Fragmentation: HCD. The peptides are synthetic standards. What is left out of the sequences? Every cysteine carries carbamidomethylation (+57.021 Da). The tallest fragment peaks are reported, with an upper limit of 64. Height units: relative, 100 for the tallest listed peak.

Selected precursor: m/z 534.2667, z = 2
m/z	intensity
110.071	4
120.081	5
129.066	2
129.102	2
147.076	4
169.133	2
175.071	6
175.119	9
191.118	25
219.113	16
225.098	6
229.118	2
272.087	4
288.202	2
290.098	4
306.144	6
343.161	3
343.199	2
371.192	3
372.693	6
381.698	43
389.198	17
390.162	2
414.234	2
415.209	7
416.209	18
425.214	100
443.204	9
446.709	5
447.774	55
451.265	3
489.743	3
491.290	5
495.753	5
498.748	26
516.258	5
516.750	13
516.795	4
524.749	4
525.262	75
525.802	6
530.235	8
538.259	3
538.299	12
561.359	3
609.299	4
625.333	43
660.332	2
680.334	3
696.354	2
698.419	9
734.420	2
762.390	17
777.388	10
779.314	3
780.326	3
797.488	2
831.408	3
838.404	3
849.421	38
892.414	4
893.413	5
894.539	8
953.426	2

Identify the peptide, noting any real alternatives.
AFSHSSYLR
Match probability: 99%

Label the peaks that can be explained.
mz,ion
110.071,imm H
120.081,imm F
147.076,internal SS-CO
175.071,internal SS
175.119,y1
191.118,a2
219.113,b2
225.098,internal SH
288.202,y2
306.144,b3
372.693,y6-H2O(2+)
381.698,y6(2+)
415.209,a4
416.209,y7-H2O(2+)
425.214,y7(2+)
443.204,b4
451.265,y3
489.743,y8-H2O(2+)
498.748,y8(2+)
525.262,prec-H2O(2+)
530.235,b5
538.299,y4
625.333,y5
762.390,y6
780.326,b7
831.408,y7-H2O
849.421,y7
893.413,b8